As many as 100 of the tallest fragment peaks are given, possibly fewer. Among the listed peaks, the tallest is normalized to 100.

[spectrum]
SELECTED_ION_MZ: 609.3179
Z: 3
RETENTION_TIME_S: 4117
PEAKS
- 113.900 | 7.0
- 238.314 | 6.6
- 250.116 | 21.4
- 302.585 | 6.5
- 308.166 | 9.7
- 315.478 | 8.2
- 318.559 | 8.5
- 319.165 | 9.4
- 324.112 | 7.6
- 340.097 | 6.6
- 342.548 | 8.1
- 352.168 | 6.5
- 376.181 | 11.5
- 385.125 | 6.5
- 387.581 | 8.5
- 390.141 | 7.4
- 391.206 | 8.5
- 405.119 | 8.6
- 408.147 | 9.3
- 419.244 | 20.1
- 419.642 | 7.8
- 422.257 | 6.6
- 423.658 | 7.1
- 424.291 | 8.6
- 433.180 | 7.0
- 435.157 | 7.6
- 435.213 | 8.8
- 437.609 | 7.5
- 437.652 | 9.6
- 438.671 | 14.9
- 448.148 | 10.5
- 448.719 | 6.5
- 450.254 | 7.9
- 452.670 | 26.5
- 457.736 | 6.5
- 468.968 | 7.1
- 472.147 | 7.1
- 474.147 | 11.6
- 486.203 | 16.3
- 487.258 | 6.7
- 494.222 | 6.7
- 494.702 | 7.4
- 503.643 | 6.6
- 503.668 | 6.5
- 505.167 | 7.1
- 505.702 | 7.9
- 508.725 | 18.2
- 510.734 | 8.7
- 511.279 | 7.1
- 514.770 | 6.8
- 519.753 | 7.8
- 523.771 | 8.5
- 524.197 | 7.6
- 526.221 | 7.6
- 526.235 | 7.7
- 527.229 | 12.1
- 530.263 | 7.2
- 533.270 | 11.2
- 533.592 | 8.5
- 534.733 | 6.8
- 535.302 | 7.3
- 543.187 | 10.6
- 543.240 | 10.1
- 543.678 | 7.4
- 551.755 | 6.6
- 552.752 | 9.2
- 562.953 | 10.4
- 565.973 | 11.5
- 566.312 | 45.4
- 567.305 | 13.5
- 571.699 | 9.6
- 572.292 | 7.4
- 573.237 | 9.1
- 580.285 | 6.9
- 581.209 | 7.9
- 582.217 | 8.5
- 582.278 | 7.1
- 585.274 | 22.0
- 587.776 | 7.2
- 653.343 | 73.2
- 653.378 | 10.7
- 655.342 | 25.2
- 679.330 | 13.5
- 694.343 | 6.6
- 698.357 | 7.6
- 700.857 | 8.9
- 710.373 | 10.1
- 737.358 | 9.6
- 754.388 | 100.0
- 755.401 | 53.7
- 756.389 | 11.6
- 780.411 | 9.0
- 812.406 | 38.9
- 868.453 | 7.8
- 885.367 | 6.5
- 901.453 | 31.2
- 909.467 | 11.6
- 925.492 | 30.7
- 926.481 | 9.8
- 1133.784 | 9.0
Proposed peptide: [+57.0215]-NYIHINLFTSFMLR
Confidence: tentative
Also possible: NYIH[+57.0215]INLFTSFMLR [doubtful]
Measured neutral mass: 1824.932 Da
Peak labels, taking the likeliest candidate: y6 = 754.388 | y5 = 653.343 | y4 = 566.312 | b6 = 812.406 | y7 = 901.453 | b7 = 925.492 | b4 = 585.274 | y3 = 419.244 | y6-NH3 = 737.358 | b5 = 698.357

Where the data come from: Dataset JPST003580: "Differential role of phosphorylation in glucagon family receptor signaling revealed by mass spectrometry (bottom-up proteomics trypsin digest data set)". Origin (species): Homo sapiens. Enzyme used for proteolysis: trypsin.